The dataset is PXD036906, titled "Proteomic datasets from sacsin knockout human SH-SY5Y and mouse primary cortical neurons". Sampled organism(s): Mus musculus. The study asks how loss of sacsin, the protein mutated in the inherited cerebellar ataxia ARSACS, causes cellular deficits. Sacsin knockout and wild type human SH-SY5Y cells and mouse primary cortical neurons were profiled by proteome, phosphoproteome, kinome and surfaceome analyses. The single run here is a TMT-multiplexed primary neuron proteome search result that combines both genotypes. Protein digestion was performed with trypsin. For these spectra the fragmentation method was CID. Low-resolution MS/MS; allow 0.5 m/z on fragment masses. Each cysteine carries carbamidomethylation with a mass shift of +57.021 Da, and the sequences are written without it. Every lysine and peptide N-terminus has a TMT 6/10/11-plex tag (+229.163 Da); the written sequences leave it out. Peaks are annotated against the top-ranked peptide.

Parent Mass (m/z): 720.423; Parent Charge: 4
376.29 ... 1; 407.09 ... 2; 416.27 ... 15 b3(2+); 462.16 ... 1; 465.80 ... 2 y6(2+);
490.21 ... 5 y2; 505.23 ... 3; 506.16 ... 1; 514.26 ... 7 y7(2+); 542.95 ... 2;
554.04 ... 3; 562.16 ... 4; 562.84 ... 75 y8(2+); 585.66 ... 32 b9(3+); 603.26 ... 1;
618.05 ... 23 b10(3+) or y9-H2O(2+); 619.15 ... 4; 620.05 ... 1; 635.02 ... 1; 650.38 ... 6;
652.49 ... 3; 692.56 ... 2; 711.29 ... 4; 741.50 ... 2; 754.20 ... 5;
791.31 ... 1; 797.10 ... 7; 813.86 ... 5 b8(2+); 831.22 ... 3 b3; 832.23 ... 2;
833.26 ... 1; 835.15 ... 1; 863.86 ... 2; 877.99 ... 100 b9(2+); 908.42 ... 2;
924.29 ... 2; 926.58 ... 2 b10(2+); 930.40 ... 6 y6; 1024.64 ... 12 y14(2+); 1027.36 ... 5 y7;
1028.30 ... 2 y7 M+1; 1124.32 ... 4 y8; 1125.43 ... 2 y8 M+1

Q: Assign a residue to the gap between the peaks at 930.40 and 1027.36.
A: Delta = 96.96; match: proline (P) (residue mass 97.05).

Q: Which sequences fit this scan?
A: KEDPKVELQPPPDVENK
Est. probability: 99%